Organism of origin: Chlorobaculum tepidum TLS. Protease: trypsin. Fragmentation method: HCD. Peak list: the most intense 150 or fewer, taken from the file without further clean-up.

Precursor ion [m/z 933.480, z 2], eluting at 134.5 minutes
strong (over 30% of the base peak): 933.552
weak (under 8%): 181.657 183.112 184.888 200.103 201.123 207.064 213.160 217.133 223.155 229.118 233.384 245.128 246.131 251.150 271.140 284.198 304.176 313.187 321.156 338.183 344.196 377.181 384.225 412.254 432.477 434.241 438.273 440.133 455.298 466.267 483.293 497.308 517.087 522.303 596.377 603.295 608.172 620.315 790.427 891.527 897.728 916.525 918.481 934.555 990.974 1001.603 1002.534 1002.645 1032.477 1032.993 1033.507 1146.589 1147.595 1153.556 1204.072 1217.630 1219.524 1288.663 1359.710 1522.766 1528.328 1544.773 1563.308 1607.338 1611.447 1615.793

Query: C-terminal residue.
That is arginine (R).

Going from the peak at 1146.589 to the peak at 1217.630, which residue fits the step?
The gap comes to 71.041. The residue that fits is alanine (A), residue mass 71.037.

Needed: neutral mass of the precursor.
In daltons, 1864.945, from (m/z − 1.00728) × 2.

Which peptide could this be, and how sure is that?
- PFVYAAAIDQGIPANYR, 0.99

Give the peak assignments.
201.123 int. ID-CO, 217.133 a2, 229.118 int. ID, 245.128 b2, 246.131 b2 M+1, 321.156 y2-NH3, 338.183 y2, 344.196 b3, 377.181 int. YAAA, 603.295 y5-NH3, 620.315 y5, 790.427 y7, 918.481 y8, 1033.507 y9, 1146.589 y10, 1147.595 y10 M+1, 1217.630 y11, 1288.663 y12, 1359.710 y13, 1522.766 y14